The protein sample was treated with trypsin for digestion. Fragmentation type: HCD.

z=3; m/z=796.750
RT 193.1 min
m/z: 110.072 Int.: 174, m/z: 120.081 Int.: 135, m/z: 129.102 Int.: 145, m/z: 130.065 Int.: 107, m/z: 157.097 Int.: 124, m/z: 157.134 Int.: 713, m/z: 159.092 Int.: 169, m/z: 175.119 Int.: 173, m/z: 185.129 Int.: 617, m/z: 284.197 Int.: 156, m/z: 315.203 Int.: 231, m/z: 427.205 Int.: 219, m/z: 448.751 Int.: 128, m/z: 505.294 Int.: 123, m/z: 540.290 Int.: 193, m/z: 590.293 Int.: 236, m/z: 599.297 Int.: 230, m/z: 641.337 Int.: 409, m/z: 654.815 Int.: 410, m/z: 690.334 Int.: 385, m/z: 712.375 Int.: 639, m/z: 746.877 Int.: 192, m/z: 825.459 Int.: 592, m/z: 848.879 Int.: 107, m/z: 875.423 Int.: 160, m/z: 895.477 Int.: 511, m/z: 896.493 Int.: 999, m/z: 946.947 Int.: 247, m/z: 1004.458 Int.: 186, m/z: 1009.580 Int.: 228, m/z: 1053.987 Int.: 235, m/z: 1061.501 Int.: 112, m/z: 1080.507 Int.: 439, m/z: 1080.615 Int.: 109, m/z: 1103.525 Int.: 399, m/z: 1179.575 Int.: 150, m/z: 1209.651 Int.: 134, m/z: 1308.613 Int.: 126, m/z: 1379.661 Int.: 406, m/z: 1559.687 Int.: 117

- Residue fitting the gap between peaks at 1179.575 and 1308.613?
  The match is glutamate (E): gap 129.038, residue mass 129.043.

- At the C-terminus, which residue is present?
  R (arginine).

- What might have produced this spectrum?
  1. (carb)-LSFAHPPSAEVEAIALATLHDR [near certain, 99%]

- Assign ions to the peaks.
  175.12 y1 +R; 427.21 y3 +HD; 540.29 y4 +L; 641.34 y5 +T; 712.38 y6 +A; 825.46 y7 +L; 896.49 y8 +A; 448.75 y8²⁺; 1009.58 y9 +I; 505.29 y9²⁺; 1080.62 y10 +A; 1209.65 y11 +E; 895.48 y17²⁺; 157.10 b1 +(carb)-L; 599.30 b5; 1080.51 b10; 1179.58 b11 +V; 590.29 b11²⁺; 1308.61 b12 +E; 654.82 b12²⁺; 1379.66 b13 +A; 690.33 b13²⁺; 746.88 b14²⁺ +I; 129.10 a1; 110.07 imm H; 120.08 imm F
Further peaks fit a co-eluting peptide: AIVVDPVHGFMYWTDWGTPAK, charge 3, m/z 797.39; its peaks: 185.13 b2; 284.20 b3; 315.20 y3; 875.42 y8; 1061.50 y9